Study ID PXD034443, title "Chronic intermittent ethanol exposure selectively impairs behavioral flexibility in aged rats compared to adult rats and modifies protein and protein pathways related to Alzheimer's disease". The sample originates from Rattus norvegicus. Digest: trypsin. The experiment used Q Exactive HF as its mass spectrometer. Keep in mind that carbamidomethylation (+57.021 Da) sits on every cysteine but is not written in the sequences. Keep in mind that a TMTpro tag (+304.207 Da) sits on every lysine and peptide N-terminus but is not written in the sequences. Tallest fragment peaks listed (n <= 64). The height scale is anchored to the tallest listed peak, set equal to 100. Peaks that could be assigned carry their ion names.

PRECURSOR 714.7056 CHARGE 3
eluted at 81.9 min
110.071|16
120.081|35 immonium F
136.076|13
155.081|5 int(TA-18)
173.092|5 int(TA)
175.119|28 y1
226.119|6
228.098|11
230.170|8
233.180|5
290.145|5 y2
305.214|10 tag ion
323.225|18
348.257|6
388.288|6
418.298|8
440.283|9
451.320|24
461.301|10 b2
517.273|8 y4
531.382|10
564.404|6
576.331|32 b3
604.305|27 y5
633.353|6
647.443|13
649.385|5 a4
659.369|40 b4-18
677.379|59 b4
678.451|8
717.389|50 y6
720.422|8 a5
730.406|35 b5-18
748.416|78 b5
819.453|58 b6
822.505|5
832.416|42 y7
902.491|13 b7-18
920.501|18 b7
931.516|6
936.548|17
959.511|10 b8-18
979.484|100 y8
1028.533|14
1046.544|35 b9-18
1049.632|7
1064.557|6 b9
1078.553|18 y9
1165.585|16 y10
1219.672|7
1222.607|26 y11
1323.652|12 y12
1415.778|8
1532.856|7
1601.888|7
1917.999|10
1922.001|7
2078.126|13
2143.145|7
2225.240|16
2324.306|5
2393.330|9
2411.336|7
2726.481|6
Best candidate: GVDTAATGSVFDISNLDR - secure
Calculated monoisotopic mass: 2141.0925 Da | Error: +1.1 ppm | Backbone bonds with an ion: 15 of 17 | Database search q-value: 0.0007 | Source protein: Creatine kinase U-type, mitochondrial (Ckmt1, Q5BJT9) | Taxon: Rattus norvegicus | Peptide ends: one end was not made by the enzyme | Residues whose order the peaks leave open: G1-V2, N15-L16